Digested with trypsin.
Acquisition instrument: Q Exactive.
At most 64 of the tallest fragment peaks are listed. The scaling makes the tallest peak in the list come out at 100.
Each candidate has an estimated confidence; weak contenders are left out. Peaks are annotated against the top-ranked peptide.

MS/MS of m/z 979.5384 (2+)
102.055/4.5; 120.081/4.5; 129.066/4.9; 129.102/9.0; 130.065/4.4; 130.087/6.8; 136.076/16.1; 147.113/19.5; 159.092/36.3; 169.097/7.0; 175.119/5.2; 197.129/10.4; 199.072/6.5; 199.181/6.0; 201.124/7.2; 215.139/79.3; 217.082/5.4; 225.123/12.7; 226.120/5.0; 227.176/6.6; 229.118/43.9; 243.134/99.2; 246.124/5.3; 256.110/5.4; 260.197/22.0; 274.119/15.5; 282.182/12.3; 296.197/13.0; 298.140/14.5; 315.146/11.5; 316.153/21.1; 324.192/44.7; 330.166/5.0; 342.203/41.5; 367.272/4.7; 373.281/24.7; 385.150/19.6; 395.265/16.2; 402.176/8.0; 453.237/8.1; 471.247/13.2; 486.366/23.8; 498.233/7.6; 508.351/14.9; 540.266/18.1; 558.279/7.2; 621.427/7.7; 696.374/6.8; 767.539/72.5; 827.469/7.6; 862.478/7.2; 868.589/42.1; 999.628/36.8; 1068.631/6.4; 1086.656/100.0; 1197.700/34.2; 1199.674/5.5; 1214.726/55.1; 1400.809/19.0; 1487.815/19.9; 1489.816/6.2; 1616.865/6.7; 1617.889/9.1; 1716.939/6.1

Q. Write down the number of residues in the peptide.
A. Length: 17 residues.

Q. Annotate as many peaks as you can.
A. 102.055 (a1) | 129.102 (y1-H2O) | 130.087 (y1-NH3) | 147.113 (y1) | 159.092 (immonium W) | 169.097 (int. PA) | 199.072 (int. ES-H2O) | 199.181 (int. LL-CO) | 201.124 (int. VE-CO) | 215.139 (a2) | 217.082 (int. ES) | 225.123 (b2-H2O) | 227.176 (int. LL) | 229.118 (int. VE) | 243.134 (b2) | 246.124 (int. SW-CO) | 256.110 (int. SW-H2O) | 260.197 (y2) | 274.119 (int. SW) | 282.182 (int. PAL) | 298.140 (int. VES-H2O) | 315.146 (int. WQ) | 316.153 (int. VES) | 324.192 (b3-H2O) | 342.203 (b3) | 373.281 (y3) | 395.265 (int. PALL) | 402.176 (int. SWQ) | 453.237 (b4-H2O) | 471.247 (b4) | 486.366 (y4) | 508.351 (int. PALLL) | 540.266 (b5-H2O) | 558.279 (b5) | 767.539 (y7) | 868.589 (y8) | 999.628 (y9) | 1086.656 (y10) | 1197.700 (y11-NH3) | 1214.726 (y11) | 1400.809 (y12) | 1487.815 (y13) | 1616.865 (y14)

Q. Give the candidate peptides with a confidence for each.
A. EIVESWQSMTPALLLLK, confident

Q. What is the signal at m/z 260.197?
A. m/z 260.197 is y2: the last 2 residues (LK), charge 1+.

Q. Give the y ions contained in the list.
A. y1, y2, y3, y4, y7, y8, y9, y10, y11, y12, y13 and y14.

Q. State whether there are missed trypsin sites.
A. None present.

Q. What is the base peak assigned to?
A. That peak, m/z 1086.656, is y10: the last 10 residues (SMTPALLLLK), charge 1+.